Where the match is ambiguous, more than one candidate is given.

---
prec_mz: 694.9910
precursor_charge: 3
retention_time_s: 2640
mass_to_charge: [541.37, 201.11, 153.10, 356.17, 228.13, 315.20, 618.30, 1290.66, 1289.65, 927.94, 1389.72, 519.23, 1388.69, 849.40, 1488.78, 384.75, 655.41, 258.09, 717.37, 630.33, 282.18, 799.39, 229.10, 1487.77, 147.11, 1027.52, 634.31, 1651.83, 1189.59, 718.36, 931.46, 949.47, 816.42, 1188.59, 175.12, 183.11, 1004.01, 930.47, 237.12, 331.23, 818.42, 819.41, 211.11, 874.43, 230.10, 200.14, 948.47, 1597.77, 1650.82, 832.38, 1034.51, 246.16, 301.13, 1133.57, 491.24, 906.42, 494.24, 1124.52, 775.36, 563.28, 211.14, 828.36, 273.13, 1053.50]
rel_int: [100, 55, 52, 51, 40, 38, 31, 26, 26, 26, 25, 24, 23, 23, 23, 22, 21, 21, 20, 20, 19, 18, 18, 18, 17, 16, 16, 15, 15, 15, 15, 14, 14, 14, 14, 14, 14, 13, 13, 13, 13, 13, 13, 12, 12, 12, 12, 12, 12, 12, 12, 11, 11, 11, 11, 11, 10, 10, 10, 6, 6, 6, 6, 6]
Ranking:
1. PMPC(+57.02)PKEDTPNSVWEPAK (almost certain, 99%)
PTMs: carbamidomethylation on C4
Calculated mass: 2081.9550 Da
Matched intensity: 25%
Bonds covered: 9 of 17
Peptide ends: one end was not made by the enzyme
Order not fixed by the main ion series: P1-M2, P3-C4, P5-K6, E7-T9, S12-V13, W14-E15, P16-A17
Fragment assignments:
ion	m/z
y1	147.11
y2-H2O	200.14
a2	201.11
b2	229.10
y3	315.20
b6++	356.17
y5	630.33
y14++	799.39
y7	816.42
y16++	927.94
y8	930.47
y9	1027.52
y14	1597.77

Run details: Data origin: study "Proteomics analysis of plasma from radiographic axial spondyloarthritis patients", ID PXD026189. Taxon: Homo sapiens. Conditions of this sample: material: depleted plasma; treatment: adalimumab; clinical group: axial spondyloarthritis, non-responder. Peptides were produced with trypsin as the protease. The mass spectrometer was Q Exactive HF.